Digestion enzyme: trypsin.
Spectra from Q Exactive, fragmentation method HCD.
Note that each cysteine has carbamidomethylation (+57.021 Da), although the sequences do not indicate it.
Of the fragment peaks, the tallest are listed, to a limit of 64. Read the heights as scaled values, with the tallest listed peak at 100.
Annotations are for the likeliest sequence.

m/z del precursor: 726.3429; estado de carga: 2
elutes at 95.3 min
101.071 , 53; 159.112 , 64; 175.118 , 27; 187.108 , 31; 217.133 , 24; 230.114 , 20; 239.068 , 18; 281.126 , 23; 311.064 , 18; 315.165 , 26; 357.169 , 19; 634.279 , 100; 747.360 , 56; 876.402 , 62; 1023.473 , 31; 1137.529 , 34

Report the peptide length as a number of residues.
13 residues in total.

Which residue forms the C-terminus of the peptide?
R, that is, arginine.

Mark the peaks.
175.118 y1, 634.279 y6, 747.360 y7, 876.402 y8, 1023.473 y9, 187.108 b2, 315.165 b3, 159.112 a2, 101.071 Q immonium

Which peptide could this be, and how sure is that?
SVQNFEIGGESER, 99%

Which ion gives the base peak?
m/z 634.279, ion y6, the last 6 residues (GGESER), charge 1+.

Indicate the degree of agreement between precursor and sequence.
The deviation from the calculated m/z of 726.3417 is +1.7 ppm.

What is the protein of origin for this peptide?
fumarate hydratase (LOC112276185, A9S5C6), residues 66 to 78.